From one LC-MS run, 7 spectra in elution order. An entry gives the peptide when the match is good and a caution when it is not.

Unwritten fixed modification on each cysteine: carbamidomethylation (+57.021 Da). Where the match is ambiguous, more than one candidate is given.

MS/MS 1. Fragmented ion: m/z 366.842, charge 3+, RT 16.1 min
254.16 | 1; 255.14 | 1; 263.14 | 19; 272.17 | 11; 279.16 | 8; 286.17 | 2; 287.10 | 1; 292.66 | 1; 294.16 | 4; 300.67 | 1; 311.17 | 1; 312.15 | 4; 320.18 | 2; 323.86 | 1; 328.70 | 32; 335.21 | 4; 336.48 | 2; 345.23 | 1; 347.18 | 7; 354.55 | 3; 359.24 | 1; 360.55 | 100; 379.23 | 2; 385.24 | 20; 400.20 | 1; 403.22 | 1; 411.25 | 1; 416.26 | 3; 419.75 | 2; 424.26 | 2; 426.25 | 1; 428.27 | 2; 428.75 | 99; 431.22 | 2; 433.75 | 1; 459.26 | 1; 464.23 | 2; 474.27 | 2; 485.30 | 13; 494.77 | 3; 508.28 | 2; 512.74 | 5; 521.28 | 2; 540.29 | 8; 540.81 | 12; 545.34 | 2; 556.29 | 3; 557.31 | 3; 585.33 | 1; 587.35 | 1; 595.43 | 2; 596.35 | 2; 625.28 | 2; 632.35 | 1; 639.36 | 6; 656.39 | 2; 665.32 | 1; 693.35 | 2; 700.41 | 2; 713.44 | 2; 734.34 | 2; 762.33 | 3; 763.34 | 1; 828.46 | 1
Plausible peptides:
1. GNAYHGVHPF (0.70)
Neutral mass: 1097.504 Da
Annotated peaks:
263.14 y2
400.20 y3
556.29 y5
693.35 y6
347.18 y6++
464.23 y8++
512.74 y9-NH3++

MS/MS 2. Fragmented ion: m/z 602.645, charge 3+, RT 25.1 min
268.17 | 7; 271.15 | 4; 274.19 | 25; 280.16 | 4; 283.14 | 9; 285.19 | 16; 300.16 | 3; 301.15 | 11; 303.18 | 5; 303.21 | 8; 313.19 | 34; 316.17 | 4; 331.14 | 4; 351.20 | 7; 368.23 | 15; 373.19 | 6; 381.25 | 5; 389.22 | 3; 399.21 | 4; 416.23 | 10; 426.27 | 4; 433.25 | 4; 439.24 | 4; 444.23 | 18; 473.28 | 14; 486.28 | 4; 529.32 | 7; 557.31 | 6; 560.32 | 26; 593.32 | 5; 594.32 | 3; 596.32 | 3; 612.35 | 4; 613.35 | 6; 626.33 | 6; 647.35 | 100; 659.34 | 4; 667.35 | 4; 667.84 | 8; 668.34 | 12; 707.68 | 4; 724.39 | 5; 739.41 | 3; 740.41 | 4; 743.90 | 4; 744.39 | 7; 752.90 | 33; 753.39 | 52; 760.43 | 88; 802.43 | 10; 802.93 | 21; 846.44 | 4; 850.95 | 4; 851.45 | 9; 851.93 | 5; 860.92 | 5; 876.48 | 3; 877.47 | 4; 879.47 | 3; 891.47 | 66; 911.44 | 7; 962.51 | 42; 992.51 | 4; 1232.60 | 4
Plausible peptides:
1. NSVGLETLDHLTHN(+0.98)VR (0.98)
Monoisotopic mass: 1804.9068 Da; Cleavages seen: 8 of 15; Neutral mass: 1804.913 Da
Annotated peaks:
274.19 y2
389.22 y3
740.41 y6
877.47 y7
439.24 y7++
668.34 y11++
753.39 y13++
802.93 y14++
846.44 y15++
301.15 b3
659.34 y11-H2O++
744.39 y13-H2O++
283.14 b3-H2O
300.16 internal-GLE

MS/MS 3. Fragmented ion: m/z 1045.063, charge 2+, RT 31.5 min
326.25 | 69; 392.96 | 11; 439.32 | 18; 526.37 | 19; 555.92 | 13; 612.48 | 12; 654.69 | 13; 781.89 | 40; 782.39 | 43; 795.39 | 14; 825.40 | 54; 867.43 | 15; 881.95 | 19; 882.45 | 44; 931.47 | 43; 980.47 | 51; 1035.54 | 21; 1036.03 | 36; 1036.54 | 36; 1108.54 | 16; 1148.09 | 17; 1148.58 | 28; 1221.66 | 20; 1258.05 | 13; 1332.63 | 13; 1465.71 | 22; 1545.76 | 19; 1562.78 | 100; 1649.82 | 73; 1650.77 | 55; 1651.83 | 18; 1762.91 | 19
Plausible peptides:
1. LLVLSPDELKGQEFACIR picked at isotope +1 (0.99)
Monoisotopic mass: 2087.1085 Da; Cleavages seen: 9 of 17; Neutral mass: 2088.111 Da (M+1 peak)
Annotated peaks:
795.39 y6
980.47 y8
1108.54 y9
1221.66 y10
1465.71 y12
1562.78 y13
781.89 y13++
1649.82 y14
825.40 y14++
1762.91 y15
881.95 y15++
931.47 y16++
326.25 b3
439.32 b4
526.37 b5
1545.76 y13-NH3
1035.54 precursor-H2O++
782.39 y13++ iso1
882.45 y15++ iso1

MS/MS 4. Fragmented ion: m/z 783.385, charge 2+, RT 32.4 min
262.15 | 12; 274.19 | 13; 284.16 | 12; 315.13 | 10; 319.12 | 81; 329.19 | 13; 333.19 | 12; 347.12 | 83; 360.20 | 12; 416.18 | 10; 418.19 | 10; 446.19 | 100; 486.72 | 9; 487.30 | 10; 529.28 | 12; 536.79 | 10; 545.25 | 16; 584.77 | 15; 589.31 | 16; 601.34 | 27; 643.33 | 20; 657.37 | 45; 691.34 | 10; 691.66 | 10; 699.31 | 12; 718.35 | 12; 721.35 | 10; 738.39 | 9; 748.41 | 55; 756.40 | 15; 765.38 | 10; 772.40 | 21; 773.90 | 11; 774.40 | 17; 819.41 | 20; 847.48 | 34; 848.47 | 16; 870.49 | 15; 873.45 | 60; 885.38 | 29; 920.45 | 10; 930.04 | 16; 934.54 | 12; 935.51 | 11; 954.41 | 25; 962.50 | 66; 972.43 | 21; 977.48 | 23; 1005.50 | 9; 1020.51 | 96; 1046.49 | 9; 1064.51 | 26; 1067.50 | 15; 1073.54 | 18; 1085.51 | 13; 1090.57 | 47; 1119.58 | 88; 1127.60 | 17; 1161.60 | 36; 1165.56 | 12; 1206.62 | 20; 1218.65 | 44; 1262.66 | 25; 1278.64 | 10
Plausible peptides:
1. CWVVFTDGGPLASR picked at isotope +1 (0.99)
Monoisotopic mass: 1563.7504 Da; Cleavages seen: 8 of 13; Neutral mass: 1564.755 Da (M+1 peak)
Annotated peaks:
262.15 y2
333.19 y3
657.37 y7
329.19 y7++
772.40 y8
873.45 y9
1020.51 y10
1119.58 y11
1218.65 y12
347.12 b2
446.19 b3
545.25 b4
319.12 a2
418.19 a3

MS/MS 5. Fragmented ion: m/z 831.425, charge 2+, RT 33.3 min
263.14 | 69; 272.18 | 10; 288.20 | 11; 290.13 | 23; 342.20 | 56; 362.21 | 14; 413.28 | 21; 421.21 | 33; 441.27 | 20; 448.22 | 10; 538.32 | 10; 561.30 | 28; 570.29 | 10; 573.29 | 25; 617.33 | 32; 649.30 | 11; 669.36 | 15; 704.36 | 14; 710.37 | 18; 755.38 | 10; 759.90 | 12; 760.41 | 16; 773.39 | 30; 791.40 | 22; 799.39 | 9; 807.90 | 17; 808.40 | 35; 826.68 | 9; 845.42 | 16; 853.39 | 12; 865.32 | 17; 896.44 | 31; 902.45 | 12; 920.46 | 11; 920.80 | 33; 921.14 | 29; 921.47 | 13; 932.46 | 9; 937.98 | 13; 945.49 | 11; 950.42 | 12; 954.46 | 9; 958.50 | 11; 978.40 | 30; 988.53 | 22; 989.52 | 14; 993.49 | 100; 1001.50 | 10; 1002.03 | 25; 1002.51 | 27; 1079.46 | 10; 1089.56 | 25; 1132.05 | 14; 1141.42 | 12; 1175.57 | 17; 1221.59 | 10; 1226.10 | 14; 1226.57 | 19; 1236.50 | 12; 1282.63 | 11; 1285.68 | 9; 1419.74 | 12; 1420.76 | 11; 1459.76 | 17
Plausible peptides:
1. LLDVPMPPPEPVSSPS (0.99)
Monoisotopic mass: 1660.8382 Da; Cleavages seen: 10 of 15; Neutral mass: 1660.835 Da; Peptide ends: one end was not made by the enzyme
Annotated peaks:
290.13 y3
573.29 y6
799.39 y8
896.44 y9
993.49 y10
1221.59 y12
342.20 b3
441.27 b4
538.32 b5
669.36 b6
1089.56 b10
1285.68 b12
1459.76 b14
413.28 a4
421.21 internal-PPPE
617.33 internal-PPPEPV
649.30 internal-PMPPPE

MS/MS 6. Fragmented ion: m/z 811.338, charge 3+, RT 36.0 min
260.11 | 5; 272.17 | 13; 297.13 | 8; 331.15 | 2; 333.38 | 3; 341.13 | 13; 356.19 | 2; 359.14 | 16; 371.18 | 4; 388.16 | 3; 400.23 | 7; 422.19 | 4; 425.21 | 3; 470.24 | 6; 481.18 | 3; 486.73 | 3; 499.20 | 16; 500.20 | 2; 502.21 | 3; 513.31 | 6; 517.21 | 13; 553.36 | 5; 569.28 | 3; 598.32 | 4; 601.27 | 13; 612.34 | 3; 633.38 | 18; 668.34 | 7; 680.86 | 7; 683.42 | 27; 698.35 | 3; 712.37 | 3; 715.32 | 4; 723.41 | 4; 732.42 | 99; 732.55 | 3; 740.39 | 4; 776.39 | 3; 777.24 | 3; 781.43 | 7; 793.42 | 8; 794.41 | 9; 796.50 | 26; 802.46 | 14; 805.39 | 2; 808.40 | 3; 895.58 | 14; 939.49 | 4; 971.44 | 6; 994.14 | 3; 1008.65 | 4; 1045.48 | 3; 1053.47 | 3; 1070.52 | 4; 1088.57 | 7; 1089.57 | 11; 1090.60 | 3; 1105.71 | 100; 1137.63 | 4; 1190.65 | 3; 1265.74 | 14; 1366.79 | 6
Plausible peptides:
1. MQQNVNQQVGMDGGDEDFAAMF (0.90)
Monoisotopic mass: 2430.9879 Da; Cleavages seen: 8 of 21; Neutral mass: 2430.992 Da; Peptide ends: one end was not made by the enzyme
Annotated peaks:
297.13 y2
260.11 b2
388.16 b3
502.21 b4
601.27 b5
715.32 b6
971.44 b8
1070.52 b9
1053.47 b9-NH3

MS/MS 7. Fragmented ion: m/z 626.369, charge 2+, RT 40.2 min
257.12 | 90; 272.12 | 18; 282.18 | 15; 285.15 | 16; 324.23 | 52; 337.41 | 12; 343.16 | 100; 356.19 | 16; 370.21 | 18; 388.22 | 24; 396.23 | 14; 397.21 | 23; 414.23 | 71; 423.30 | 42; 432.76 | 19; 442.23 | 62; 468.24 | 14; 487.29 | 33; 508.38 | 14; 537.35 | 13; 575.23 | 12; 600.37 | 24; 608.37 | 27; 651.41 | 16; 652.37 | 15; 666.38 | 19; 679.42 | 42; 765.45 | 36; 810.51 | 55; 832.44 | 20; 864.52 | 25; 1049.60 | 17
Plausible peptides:
1. AGVDVPILVGGAAL (0.90)
Monoisotopic mass: 1250.7234 Da; Cleavages seen: 6 of 13; Neutral mass: 1250.723 Da; Peptide ends: one end was not made by the enzyme
Annotated peaks:
388.22 y5
487.29 y6
600.37 y7
810.51 y9
343.16 b4
442.23 b5
652.37 b7
765.45 b8
864.52 b9
1049.60 b12
414.23 a5
257.12 internal-GGAA
272.12 internal-GVD
285.15 internal-VGGA
324.23 internal-PIL
423.30 internal-VPIL

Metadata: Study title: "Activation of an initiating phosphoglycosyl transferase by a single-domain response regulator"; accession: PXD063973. Sample: Myxococcus xanthus DK 1622. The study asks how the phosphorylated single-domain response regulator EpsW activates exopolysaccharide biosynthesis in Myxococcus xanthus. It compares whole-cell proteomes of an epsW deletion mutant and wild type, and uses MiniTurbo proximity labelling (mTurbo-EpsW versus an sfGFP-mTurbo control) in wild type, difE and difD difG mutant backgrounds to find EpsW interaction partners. Sample details: strain: DK1622 background; material: cells. Protein digestion was performed with trypsin. Precursors were fragmented using HCD; instrument: Orbitrap Exploris 480.